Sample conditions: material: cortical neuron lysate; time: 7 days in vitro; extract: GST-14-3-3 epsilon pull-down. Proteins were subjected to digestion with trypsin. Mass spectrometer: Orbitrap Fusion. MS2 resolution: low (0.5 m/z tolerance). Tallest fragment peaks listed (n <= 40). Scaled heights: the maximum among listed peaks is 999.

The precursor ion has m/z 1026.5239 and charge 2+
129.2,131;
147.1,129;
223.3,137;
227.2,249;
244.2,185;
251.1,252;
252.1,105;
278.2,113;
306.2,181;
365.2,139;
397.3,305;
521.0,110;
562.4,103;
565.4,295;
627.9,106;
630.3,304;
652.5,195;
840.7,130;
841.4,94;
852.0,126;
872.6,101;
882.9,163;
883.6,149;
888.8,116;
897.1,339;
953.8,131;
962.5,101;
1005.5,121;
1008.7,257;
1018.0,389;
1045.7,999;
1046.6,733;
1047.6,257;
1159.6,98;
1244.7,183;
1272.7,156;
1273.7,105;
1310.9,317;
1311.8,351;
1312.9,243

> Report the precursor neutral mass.
(m/z − 1.00728) × 2 = 2051.033 Da.

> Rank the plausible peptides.
SRPSSDLNNSTLQSPAHLK [0.99]

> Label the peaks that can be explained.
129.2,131 y1-H2O;
147.1,129 y1;
223.3,137 unassigned;
227.2,249 b2-NH3;
244.2,185 b2;
251.1,252 unassigned;
252.1,105 unassigned;
278.2,113 unassigned;
306.2,181 unassigned;
365.2,139 unassigned;
397.3,305 y3;
521.0,110 unassigned;
562.4,103 unassigned;
565.4,295 y5;
627.9,106 unassigned;
630.3,304 b6;
652.5,195 y6;
840.7,130 unassigned;
841.4,94 unassigned;
852.0,126 unassigned;
872.6,101 unassigned;
882.9,163 unassigned;
883.6,149 unassigned;
888.8,116 unassigned;
897.1,339 b17^2;
953.8,131 b18^2;
962.5,101 unassigned;
1005.5,121 unassigned;
1008.7,257 unassigned;
1018.0,389 unassigned;
1045.7,999 unassigned;
1046.6,733 unassigned;
1047.6,257 unassigned;
1159.6,98 b11;
1244.7,183 a12;
1272.7,156 b12;
1273.7,105 b12 isotope;
1310.9,317 unassigned;
1311.8,351 unassigned;
1312.9,243 unassigned